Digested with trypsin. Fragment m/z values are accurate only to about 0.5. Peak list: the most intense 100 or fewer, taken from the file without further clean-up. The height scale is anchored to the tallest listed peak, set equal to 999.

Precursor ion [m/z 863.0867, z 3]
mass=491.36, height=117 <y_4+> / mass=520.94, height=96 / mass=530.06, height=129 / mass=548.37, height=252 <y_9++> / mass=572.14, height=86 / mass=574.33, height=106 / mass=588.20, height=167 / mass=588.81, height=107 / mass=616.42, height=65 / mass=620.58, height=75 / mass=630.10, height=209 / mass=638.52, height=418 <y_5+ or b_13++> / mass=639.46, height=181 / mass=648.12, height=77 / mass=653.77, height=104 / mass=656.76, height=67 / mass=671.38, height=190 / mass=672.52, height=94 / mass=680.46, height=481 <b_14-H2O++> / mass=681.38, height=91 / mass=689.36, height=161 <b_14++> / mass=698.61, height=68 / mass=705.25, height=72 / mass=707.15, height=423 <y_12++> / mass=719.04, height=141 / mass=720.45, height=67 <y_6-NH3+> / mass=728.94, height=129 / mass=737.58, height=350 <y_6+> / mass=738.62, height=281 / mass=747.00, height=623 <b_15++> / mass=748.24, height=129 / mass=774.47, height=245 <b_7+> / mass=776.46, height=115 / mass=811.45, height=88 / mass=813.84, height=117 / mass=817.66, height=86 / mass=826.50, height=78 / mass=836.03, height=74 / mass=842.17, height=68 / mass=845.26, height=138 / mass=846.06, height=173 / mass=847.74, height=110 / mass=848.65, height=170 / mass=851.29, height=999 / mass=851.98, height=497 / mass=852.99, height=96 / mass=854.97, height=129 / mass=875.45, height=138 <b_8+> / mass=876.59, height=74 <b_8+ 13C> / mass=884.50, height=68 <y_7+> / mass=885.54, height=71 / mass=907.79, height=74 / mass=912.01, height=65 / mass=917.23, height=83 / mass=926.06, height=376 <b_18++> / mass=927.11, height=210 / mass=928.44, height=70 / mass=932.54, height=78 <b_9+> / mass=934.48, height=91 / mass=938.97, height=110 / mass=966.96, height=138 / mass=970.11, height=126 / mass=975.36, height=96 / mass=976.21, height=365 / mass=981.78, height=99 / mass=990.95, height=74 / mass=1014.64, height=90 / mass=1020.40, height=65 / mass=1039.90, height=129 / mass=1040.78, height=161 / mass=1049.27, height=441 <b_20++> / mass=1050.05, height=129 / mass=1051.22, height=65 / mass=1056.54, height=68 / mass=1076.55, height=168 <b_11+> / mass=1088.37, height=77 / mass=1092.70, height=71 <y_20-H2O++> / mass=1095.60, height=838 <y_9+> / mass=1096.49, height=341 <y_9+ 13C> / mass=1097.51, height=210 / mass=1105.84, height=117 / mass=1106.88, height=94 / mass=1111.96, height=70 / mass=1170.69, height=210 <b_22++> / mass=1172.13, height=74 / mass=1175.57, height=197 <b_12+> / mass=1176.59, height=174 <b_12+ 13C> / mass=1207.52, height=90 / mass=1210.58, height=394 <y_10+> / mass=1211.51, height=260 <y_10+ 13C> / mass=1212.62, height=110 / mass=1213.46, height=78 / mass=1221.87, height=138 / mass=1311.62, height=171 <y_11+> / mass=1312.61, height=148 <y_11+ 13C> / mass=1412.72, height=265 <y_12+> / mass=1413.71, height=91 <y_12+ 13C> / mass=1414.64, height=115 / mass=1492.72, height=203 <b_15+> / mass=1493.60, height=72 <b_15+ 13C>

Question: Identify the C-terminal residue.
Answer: Lysine, K.

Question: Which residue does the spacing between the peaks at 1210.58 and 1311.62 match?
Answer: For a gap of 101.04, the match is threonine (T), with residue mass 101.05.

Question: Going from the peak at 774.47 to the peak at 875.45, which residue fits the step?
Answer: For a gap of 100.98, the match is threonine (T), with residue mass 101.05.

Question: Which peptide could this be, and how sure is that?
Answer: RGDGQLFTGSGVTTDPNFVFNETK, firm

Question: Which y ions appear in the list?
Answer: y4, y6, y7, y9, y10, y11 and y12.

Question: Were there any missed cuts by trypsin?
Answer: Yes; the enzyme missed 1, after R1.

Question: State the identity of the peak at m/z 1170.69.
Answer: m/z 1170.69 corresponds to b_22++, i.e. the first 22 residues (RGDGQLFTGSGVTTDPNFVFNE), charge 2+.

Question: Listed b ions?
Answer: b7, b8, b9, b11, b12, b14, b15, b18, b20 and b22.